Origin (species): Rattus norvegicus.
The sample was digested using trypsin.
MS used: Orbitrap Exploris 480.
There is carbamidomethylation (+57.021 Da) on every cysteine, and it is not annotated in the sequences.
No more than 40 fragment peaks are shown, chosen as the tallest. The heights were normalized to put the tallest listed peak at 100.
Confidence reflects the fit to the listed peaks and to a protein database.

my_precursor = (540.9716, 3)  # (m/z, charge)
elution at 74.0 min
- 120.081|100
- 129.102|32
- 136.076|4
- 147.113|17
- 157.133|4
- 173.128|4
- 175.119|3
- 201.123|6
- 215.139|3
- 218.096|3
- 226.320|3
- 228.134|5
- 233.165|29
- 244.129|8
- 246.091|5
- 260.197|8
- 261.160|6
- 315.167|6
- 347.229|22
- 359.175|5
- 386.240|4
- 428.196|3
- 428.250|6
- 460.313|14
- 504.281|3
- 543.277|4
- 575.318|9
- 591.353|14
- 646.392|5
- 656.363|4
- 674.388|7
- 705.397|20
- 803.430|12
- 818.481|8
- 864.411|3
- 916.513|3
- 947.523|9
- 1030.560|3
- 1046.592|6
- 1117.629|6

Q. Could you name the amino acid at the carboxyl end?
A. Lysine, symbol K.

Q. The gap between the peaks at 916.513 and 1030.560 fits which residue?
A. They sit 114.047 apart, and that matches asparagine (N) (residue mass 114.043).

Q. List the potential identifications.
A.
  FLDKAVELNMISLK [99%]

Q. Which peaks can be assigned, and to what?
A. 120.081 (immonium F) | 129.102 (y1-H2O) | 233.165 (a2) | 347.229 (y3) | 705.397 (y6) | 147.113 (y1) | 460.313 (y4) | 591.353 (y5) | 803.430 (b7) | 575.318 (b5) | 947.523 (y8) | 244.129 (b4-NH3^2+) | 260.197 (y2) | 818.481 (y7) | 674.388 (b6) | 261.160 (b2) | 1046.592 (y9) | 428.250 (internal LDKA) | 1117.629 (y10) | 201.123 (internal IS) | 315.167 (internal DKA) | 646.392 (a6) | 228.134 (internal LN) | 359.175 (internal LNM) | 246.091 (internal NM) | 173.128 (internal IS-CO) | 504.281 (b4) | 218.096 (internal NM-CO) | 1030.560 (b9) | 916.513 (b8)

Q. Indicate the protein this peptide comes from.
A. Phosphoserine aminotransferase (Psat1, A0A0G2KAC0), residues 320 to 333 (not unique: other genes encoding it, 2).

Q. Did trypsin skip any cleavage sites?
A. 1 missed: after K4.

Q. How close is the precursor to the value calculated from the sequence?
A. The expected m/z is 540.9725, making the error -1.7 ppm.

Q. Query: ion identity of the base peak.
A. The peak at m/z 120.081 is immonium F: the immonium ion of phenylalanine.